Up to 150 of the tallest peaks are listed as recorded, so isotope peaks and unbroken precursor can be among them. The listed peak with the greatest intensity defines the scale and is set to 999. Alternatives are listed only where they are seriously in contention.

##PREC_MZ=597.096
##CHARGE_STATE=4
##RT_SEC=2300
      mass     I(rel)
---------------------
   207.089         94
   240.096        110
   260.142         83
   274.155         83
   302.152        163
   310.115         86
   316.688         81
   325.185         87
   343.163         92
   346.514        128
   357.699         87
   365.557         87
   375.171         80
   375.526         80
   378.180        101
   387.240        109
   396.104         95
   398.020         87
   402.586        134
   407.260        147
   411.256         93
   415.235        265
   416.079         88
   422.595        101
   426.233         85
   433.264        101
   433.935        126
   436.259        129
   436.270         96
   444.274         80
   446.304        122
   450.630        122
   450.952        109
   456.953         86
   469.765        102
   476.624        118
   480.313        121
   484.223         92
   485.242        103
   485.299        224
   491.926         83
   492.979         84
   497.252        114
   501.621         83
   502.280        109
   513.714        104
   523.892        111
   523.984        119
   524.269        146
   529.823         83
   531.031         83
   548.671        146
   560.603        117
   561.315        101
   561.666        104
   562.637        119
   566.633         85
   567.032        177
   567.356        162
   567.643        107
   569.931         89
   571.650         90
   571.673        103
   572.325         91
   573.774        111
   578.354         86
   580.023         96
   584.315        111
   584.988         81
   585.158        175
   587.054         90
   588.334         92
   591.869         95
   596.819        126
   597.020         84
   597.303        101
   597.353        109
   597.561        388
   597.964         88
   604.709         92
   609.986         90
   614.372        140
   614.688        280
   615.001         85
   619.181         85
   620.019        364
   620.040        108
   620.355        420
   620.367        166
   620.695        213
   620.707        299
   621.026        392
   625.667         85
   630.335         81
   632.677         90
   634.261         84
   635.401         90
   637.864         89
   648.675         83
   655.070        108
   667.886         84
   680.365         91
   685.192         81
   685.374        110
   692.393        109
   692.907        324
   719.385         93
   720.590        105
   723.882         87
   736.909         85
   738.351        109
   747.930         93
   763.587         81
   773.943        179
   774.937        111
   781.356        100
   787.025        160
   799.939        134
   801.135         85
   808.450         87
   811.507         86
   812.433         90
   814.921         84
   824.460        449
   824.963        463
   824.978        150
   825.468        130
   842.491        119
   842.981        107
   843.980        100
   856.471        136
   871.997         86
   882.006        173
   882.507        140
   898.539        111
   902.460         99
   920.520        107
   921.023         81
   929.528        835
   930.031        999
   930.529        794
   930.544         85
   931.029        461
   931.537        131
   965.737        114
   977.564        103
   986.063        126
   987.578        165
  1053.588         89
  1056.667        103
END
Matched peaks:
930.03 → y15^2 isotope
929.53 → y15^2
930.53 → y15^2 2nd isotope
824.96 → y13^2 isotope
931.03 → y15^2 3rd isotope
824.46 → y13^2
620.36 → y15^3 isotope
621.03 → y15^3 3rd isotope
620.02 → y15^3
415.24 → b4
620.70 → y15^3 2nd isotope
773.94 → y12^2
302.15 → b3
614.37 → y5-H2O
825.47 → y13^2 2nd isotope
986.06 → y16^2
446.30 → y4
387.24 → a4
692.39 → y11^2
920.52 → y15-H2O^2
977.56 → y16-NH3^2
872.00 → y14-H2O^2
274.16 → a3
316.69 → y5^2
921.02 → y15-H2O^2 isotope
Potential peptides:
1) MGLLLPLTYAMKRHKWSVLK	90%
Modifications: none | Molecular formula: C112H185N29O24S2 | Theoretical neutral mass: 2384.3589 Da | Intensity explained: 34% | Bonds covered: 8 of 19 | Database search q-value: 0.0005 | Source protein: Cytochrome c1, heme protein, mitochondrial (Cyc1, Q9D0M3) | Measured neutral mass: 2384.355 Da

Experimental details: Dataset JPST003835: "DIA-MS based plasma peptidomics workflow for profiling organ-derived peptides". Derived from Mus musculus. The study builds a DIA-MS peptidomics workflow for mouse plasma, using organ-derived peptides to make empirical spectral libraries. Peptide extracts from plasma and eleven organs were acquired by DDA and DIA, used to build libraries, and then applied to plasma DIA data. Sample conditions: material: cerebellum; extract: endogenous peptide extract. No enzymatic digestion preceded the measurement of these peptides. MS used: timsTOF HT.